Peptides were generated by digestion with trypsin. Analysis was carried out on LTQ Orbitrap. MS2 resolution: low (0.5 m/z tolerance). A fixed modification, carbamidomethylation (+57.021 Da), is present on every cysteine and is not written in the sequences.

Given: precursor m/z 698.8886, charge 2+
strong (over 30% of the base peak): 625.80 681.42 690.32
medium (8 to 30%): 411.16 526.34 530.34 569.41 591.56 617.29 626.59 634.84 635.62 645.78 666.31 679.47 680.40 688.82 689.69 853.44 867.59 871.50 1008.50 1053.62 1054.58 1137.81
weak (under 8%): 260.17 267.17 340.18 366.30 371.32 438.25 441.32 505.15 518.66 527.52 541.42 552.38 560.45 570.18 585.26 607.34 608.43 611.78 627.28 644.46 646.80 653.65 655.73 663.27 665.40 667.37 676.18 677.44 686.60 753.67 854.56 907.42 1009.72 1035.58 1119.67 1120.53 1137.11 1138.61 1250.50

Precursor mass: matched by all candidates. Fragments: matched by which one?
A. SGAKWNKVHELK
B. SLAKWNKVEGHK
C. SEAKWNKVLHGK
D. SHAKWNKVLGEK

A, i.e. SGAKWNKVHELK.

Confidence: 0.99
Ion assignments: y_2+ at 260.17; y_4+ at 526.34; y_7+ at 867.59; y_8+ at 1053.62; y_9++ at 591.56; b_5+ at 530.34; b_6+ at 644.46; b_8+ at 871.50; b_9+ at 1008.50; b_10++ at 569.41; b_11++ at 625.80; y_3-H2O+ at 371.32; y_5-H2O+ at 607.34; y_8-H2O+ at 1035.58; b_8-H2O+ at 853.44; b_10-H2O+ at 1119.67; prec-H2O++ at 690.32; y_8+ 13C at 1054.58